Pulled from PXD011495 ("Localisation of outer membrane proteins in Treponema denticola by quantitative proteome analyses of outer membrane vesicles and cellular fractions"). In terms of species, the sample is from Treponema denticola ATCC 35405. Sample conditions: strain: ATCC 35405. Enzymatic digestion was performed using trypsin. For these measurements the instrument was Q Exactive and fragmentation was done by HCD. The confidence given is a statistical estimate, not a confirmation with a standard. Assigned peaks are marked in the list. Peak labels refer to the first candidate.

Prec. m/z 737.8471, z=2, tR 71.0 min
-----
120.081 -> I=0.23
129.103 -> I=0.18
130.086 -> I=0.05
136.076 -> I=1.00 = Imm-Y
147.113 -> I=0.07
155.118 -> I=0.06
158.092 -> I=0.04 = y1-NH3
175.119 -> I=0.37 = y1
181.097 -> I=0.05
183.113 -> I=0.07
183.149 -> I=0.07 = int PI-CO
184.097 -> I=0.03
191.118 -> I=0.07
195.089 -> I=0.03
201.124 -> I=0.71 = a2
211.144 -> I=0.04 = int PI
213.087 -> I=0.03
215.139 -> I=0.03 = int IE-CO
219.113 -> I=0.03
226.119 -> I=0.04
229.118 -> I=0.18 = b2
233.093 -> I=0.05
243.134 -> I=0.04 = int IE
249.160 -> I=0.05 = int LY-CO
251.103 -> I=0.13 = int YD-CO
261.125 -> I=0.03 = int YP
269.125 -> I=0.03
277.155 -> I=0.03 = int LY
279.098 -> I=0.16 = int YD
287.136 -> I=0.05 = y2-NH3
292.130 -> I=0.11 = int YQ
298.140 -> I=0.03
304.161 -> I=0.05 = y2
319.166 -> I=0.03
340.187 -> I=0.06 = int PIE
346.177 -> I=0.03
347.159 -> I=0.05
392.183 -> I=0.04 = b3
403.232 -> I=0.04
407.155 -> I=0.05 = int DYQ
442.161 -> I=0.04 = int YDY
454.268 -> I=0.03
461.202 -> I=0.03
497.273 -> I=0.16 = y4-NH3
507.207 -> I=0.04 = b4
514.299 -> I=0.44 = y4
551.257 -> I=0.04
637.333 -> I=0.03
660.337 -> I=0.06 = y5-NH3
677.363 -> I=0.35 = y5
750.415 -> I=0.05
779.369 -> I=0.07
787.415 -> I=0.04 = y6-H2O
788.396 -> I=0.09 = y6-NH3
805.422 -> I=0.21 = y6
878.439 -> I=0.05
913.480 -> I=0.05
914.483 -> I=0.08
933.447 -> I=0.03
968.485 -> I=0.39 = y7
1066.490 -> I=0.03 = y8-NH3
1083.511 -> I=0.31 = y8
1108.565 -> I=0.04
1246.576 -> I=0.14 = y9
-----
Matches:
1) DLYDYQYPIER (very strong, 99%)
PTMs: none; Formula: C68H95N15O22; Calculated monoisotopic mass: 1473.6776 Da; Cleavages seen: 8 of 10; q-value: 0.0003; From protein: Cytoplasmic filament protein A (cfpA, Q73PF7); Protein positions: 510-520; Taxon: Treponema denticola; Residues the ladder does not order: D1-L2, P8-I9